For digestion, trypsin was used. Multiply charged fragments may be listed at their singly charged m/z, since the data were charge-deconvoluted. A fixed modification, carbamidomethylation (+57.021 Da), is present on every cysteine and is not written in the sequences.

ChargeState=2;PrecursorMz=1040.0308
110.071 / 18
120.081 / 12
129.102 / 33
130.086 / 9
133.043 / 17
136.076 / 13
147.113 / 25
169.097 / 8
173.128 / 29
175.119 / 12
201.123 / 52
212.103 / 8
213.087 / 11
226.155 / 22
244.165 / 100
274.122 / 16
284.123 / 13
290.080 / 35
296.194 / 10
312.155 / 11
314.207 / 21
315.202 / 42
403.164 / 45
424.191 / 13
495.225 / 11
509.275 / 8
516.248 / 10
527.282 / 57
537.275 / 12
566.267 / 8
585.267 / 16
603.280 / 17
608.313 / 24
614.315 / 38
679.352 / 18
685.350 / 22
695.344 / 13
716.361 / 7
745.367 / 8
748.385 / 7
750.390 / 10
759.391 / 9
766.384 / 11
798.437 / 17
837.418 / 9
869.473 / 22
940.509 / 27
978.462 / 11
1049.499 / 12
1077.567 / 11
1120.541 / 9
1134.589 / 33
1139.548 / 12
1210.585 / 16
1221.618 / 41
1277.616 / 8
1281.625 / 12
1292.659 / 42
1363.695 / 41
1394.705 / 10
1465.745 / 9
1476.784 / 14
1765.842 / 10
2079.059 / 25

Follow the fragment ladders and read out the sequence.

The precursor sits at m/z 1040.0308 with charge 2+, so the neutral mass is 2078.047 Da.

y-ion ladder, read starting at the C-terminus, from H2O plus a proton (19.018):
y1 147.113: +128.095 = K
y2 244.165: +97.052 = P
y3 315.202: +71.037 = A
y5 527.282: +212.080 = perhaps D + P (order unknown)
y6 614.315: +87.033 = S
y7 685.350: +71.035 = A
y8 798.437: +113.087 = L/I
y9 869.473: +71.036 = A
y10 940.509: +71.036 = A
y11 1077.567: +137.058 = H
y12 1134.589: +57.022 = G
y13 1221.618: +87.029 = S
y14 1292.659: +71.041 = A
y15 1363.695: +71.036 = A
y16 1476.784: +113.089 = L/I
y18 1765.842: +289.058 = perhaps C(+57.02) + E (order unknown)
Going from the last y ion to the whole peptide (MH+): 313.21 = an open gap

Start at 1.007 (a proton) and follow the b series from the N-terminus:
b2 201.123: +200.116 = perhaps L/I + S, or T + V (order unknown)
b3 314.207: +113.084 = L/I
b5 603.280: +289.073 = perhaps C(+57.02) + E (order unknown)
b6 716.361: +113.081 = L/I
b ion 1139.548: +423.187 = an open gap
b ion 1210.585: +71.037 = A
b ion 1281.625: +71.040 = A
b ion 1394.705: +113.080 = L/I
b ion 1465.745: +71.040 = A

Putting the steps together: <200.116>L<289.073>LAASGHAALAS<212.080>APK. This is not a full sequence. L = Leu or Ile.

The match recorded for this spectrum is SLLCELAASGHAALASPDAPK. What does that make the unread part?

200.116: SL, 200.116 by calculation
289.073: C(cam)E, 289.073 by calculation
212.080: PD, 212.080 by calculation
Peptide mass: 2078.047 Da (calculated).

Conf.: almost certain, 99%
Labelled peaks: H immonium at 110.071, y(1)-H2O at 129.102, y(1)-NH3 at 130.086, C(cam) immonium at 133.043, y(1) at 147.113, int AP at 169.097, a(2) at 173.128, b(2) at 201.123, int PD at 213.087, y(2)-H2O at 226.155, y(2) at 244.165, int LC at 274.122, int PDA at 284.123, int CE at 290.080, b(3)-H2O at 296.194, b(3) at 314.207, y(3) at 315.202, int LCE at 403.164, y(5)-H2O at 509.275, int LLCE at 516.248, y(5) at 527.282, b(5)-H2O at 585.267, b(5) at 603.280, y(6) at 614.315, y(7) at 685.350, b(6) at 716.361, y(8) at 798.437, y(9) at 869.473, y(10) at 940.509, y(11) at 1077.567, y(12) at 1134.589, b(11) at 1139.548, b(12) at 1210.585, y(13) at 1221.618, b(13) at 1281.625, y(14) at 1292.659, y(15) at 1363.695, b(14) at 1394.705, b(15) at 1465.745, y(16) at 1476.784, y(18) at 1765.842, p at 2079.059